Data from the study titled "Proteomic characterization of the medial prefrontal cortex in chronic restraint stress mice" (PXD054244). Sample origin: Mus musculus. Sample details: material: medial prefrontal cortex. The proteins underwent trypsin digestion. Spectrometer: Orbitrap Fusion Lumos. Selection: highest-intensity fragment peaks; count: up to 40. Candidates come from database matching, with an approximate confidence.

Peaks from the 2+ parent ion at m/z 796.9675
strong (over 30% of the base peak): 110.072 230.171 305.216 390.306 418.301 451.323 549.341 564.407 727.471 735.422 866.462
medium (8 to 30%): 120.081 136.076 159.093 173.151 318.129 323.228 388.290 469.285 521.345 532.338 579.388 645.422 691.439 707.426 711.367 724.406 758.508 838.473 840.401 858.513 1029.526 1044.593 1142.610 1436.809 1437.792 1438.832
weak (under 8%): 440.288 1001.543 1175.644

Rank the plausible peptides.
(+304.21)-LMWMYLK(+304.21)
Confidence: 99%

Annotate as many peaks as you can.
418.301 [b1], 549.341 [b2], 451.323 [y1], 305.216 [intact tag], 735.422 [b3], 866.462 [b4], 390.306 [a1], 727.471 [y3], 564.407 [y2], 707.426 [a3], 858.513 [y4], 1029.526 [b5], 318.129 [int MW], 838.473 [a4], 1044.593 [y5], 136.076 [imm(Y)], 159.093 [imm(W)], 1142.610 [b6], 521.345 [a2], 1175.644 [y6]

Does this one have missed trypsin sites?
Zero.

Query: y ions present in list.
y1, y2, y3, y4, y5 and y6.

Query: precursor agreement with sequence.
Error +5.6 ppm vs. calculated m/z 796.9631.

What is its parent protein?
Coiled-coil domain-containing protein 127 (Ccdc127, Q3TC33), residues 233 to 239.